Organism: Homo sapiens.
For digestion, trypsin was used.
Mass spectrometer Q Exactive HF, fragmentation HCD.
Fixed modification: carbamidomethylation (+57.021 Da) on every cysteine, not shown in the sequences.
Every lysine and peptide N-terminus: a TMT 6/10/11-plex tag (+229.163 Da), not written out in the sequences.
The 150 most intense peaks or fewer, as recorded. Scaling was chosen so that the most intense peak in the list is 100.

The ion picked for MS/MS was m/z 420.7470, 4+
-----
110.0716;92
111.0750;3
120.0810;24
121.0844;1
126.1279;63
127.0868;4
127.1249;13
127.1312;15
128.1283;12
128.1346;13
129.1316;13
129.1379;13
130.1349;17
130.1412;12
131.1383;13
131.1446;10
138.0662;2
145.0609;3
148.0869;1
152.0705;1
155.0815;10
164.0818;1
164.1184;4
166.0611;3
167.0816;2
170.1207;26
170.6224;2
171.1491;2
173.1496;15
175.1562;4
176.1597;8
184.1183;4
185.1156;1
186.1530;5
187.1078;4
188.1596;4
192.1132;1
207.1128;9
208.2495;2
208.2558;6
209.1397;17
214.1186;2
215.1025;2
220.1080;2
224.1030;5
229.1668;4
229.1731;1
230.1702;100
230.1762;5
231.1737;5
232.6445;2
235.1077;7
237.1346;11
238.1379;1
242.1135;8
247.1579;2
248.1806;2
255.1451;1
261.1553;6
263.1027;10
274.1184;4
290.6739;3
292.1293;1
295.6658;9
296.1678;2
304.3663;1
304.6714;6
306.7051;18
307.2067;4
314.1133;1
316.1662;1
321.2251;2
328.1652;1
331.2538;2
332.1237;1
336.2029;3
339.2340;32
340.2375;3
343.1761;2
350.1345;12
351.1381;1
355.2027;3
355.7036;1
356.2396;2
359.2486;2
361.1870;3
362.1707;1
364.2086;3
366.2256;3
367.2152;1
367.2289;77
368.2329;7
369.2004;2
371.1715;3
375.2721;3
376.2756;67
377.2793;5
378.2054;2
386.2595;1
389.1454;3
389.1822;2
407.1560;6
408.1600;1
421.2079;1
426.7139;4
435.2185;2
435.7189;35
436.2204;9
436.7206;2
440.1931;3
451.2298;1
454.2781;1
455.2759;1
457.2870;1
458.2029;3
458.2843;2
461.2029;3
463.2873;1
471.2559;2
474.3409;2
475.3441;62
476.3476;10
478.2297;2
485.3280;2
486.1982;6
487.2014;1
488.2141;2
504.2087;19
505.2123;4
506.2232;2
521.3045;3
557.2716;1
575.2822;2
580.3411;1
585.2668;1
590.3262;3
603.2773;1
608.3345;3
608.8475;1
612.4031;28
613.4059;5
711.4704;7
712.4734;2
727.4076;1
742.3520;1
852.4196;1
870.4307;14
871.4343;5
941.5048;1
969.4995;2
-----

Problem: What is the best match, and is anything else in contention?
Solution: HPGSFDVVHVK
Confidence: very strong, 99%

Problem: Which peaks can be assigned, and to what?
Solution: 230.1702 cleaved tag | 110.0716 immonium H | 367.2289 b1 | 376.2756 y1 | 126.1279 tag reporter | 475.3441 y2 | 435.7189 b6²⁺ | 339.2340 a1 | 612.4031 y3 | 120.0810 immonium F | 504.2087 int PGSFD | 306.7051 y3²⁺ | 209.1397 int VH-CO | 130.1349 tag reporter | 127.1312 tag reporter | 870.4307 b6 | 127.1249 tag reporter | 128.1346 tag reporter | 129.1316 tag reporter | 129.1379 tag reporter | 131.1383 tag reporter | 130.1412 tag reporter | 350.1345 int SFD | 128.1283 tag reporter | 237.1346 int VH | 263.1027 int FD | 155.0815 int PG | 476.3476 y2 isotope | 131.1446 tag reporter | 295.6658 b4-H2O²⁺ | 436.2204 b6²⁺ isotope | 207.1128 int SF-CO | 242.1135 int PGS | 368.2329 b1 isotope | 235.1077 int SF | 711.4704 y4 | 304.6714 b4²⁺ | 407.1560 int GSFD | 261.1553 b3²⁺ | 613.4059 y3 isotope | 871.4343 b6 isotope | 377.2793 y1 isotope | 224.1030 int PGS-H2O | 231.1737 cleaved tag isotope | 184.1183 b1²⁺ | 187.1078 int DV-CO | 426.7139 b6-H2O²⁺ | 127.0868 int PG-CO | 307.2067 y3²⁺ isotope | 505.2123 int PGSFD isotope | 274.1184 int GSF-H2O | 590.3262 b4-H2O | 145.0609 int GS | 290.6739 y8⁴⁺ | 521.3045 b3 | 336.2029 int VVH | 340.2375 a1 isotope | 608.3345 b4 | 111.0750 immonium H isotope | 215.1025 int DV | 969.4995 b7 | 436.7206 b6²⁺ 2nd isotope | 296.1678 b4-H2O²⁺ isotope | 712.4734 y4 isotope | 356.2396 y4²⁺ | 389.1822 int PGSF | 232.6445 b2²⁺ | 378.2054 b5²⁺ | 359.2486 y1-NH3 | 369.2004 b5-H2O²⁺ | 238.1379 int VH isotope | 332.1237 int SFD-H2O | 463.2873 y6²⁺ | 603.2773 int PGSFDV | 121.0844 immonium F isotope | 351.1381 int SFD isotope | 362.1707 int FDV | 608.8475 y9²⁺ | 941.5048 a7 | 454.2781 y6-H2O²⁺ | 580.3411 y8²⁺ | 292.1293 int GSF | 408.1600 int GSFD isotope | 852.4196 b6-H2O | 451.2298 int DVVH